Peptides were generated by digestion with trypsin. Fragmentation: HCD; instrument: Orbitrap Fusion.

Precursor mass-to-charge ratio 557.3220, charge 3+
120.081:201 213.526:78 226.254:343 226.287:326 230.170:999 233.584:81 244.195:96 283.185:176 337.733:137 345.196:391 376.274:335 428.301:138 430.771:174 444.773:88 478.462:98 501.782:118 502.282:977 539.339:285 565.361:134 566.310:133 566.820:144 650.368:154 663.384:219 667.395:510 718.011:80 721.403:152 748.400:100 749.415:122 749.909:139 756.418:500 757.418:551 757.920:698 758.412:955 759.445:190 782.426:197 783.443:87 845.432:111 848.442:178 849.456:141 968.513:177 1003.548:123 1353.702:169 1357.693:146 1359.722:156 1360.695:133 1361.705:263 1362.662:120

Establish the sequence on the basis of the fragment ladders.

In neutral form, the 3+ precursor at m/z 557.3220 has a mass of 1668.944 Da.

y ladder as read from the C-terminus, with water plus a proton (19.018) as the base:
y1 376.274: +357.256 = K(+229.16)
y2 539.339: +163.065 = Y
y3 667.395: +128.056 = Q
y4 782.426: +115.031 = D
y5 968.513: +186.087 = W
From the final y ion to the full peptide (MH+): 701.44 = a gap that could be D + K(+229.16), after taking off the terminal +229.16

b ions, from the N-terminus, starting at a proton (1.007):
b1 345.196: +344.189 = D with the terminal +229.16
b(n) 1003.548: +658.352 = a gap (residues unknown)
Last b ion to MH+ minus water: 648.39 = a gap (residues unknown)

b 345.196 plus y 968.513 differs from the neutral mass plus two protons by 357.25 = K(+229.16)

Spectrum assigned to [TMT6plex]-DK[TMT6plex]WDQYK[TMT6plex] (calc. 1668.944 Da).

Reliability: firm, 99%
Peak annotations: [(230.170, "tag ion"), (345.196, "b1"), (376.274, "y1"), (444.773, "b3²⁺"), (502.282, "b4²⁺"), (539.339, "y2"), (566.310, "b5²⁺"), (650.368, "y3-NH3"), (663.384, "y6²⁺"), (667.395, "y3"), (782.426, "y4"), (968.513, "y5"), (1003.548, "b4")]